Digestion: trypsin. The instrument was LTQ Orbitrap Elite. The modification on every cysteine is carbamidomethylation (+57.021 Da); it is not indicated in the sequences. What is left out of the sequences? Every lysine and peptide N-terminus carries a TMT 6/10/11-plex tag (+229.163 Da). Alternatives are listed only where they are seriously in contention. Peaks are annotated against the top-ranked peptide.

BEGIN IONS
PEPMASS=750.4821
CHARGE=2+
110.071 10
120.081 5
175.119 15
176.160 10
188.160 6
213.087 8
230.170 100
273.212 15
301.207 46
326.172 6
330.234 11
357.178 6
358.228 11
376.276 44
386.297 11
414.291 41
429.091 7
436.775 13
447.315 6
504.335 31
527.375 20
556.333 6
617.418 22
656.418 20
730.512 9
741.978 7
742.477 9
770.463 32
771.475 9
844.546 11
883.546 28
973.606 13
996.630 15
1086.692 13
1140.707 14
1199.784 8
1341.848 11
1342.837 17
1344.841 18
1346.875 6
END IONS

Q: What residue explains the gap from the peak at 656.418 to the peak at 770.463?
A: Difference 114.045, in line with asparagine (N) (residue mass 114.043).

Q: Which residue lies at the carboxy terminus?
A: Residue: lysine (K).

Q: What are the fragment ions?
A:
y1	376.276
y2	504.335
y3	617.418
y5	844.546
b1	301.207
b2	414.291
b3	527.375
b4	656.418
b5	770.463
b6	883.546
b7	996.630
a1	273.212
a2	386.297
int(IEN)	357.178
tag ion	230.170

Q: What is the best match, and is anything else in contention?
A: AIIENLIQK, 99%

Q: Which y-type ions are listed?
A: y1, y2, y3 and y5.